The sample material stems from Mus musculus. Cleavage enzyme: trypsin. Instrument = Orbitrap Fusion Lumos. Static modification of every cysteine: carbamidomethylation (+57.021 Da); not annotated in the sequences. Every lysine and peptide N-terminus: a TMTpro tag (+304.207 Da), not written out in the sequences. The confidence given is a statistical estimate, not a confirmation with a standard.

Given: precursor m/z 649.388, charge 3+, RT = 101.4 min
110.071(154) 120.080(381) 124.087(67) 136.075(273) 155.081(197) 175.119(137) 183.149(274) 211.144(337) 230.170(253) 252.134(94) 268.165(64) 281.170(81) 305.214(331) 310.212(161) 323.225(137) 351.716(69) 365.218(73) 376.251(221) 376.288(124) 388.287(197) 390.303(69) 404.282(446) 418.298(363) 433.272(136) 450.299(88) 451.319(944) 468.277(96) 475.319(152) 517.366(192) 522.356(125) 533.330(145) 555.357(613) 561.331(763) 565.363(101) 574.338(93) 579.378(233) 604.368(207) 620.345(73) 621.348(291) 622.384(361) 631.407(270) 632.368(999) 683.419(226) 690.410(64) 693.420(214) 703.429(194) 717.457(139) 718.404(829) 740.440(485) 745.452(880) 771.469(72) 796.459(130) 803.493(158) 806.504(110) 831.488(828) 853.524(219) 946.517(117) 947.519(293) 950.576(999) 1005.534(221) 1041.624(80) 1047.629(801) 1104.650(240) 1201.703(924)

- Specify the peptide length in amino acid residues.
  Residue count: 17.

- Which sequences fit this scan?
  AGQAIPGPPLGPILGQR
Estimated confidence: 99%
Could also be: none in contention

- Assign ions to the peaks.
    175.119 y1
  252.134 internal PGP
  268.165 internal IPG
  305.214 intact tag
  365.218 internal IPGP
  376.251 b1
  433.272 b2
  533.330 a3
  561.331 b3
  632.368 b4
  683.419 y6
  693.420 y14^2
  717.457 a5
  740.440 y7
  745.452 b5
  853.524 y8
  950.576 y9
  1047.629 y10
  1104.650 y11
  1201.703 y12

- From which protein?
  Large ribosomal subunit protein uL11m (Mrpl11, Q9CQF0), residues 26 to 42.

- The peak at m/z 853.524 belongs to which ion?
  The peak at m/z 853.524 is the ion y8, which here means the last 8 residues (LGPILGQR), charge 1+.